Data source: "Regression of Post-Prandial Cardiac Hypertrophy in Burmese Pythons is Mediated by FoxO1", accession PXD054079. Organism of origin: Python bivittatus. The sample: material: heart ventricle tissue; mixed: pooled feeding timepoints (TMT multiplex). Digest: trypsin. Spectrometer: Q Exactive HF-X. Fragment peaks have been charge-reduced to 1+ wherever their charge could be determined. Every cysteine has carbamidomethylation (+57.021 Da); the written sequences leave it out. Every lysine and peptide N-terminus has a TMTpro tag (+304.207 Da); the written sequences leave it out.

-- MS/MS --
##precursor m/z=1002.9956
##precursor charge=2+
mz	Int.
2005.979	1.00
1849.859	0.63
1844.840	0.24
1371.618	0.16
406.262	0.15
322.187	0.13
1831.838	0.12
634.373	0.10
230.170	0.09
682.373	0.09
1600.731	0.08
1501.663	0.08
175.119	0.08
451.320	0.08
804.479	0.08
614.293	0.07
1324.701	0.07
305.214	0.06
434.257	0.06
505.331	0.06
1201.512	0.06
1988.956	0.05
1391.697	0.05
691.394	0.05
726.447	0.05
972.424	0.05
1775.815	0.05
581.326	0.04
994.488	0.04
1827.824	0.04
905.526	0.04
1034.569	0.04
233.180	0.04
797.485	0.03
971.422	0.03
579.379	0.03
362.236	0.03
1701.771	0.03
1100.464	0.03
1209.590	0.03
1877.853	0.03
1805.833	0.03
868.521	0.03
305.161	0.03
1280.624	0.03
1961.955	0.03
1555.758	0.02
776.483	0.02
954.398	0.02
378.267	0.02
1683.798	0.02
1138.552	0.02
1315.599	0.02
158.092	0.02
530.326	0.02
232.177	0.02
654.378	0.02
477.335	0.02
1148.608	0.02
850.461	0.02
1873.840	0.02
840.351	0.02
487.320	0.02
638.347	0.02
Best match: TVEGLTENNEYEFR
Match confidence: firm, 99%
Other contenders: nothing close
Modifications: only the fixed ones | Formula: C81[13C]7H134N20[15N]2O31 | Intensity explained: 30% | Protein match: Titin (TTN, A0A9F5I8Y1) | Position in protein: 27897-27910 | Species: Python bivittatus | Measured neutral mass: 2003.977 Da | Cleavage: one end was not made by the enzyme | Order not fixed by the main ion series: N9-E10, Y11-E12
Interpreted peaks:
mz,ion
158.092,y1-NH3
175.119,y1
305.161,y2-NH3
305.214,cleaved tag
322.187,y2
378.267,a1
406.262,b1
477.335,a2
487.320,b2-H2O
505.331,b2
614.293,y4
634.373,b3
691.394,b4
776.483,a5
804.479,b5
840.351,y6-NH3
905.526,b6
954.398,y7-NH3
971.422,y7
994.488,precursor-NH3++
1034.569,b7
1100.464,y8
1148.608,b8
1201.512,y9
1371.618,y11
1391.697,b10
1683.798,b12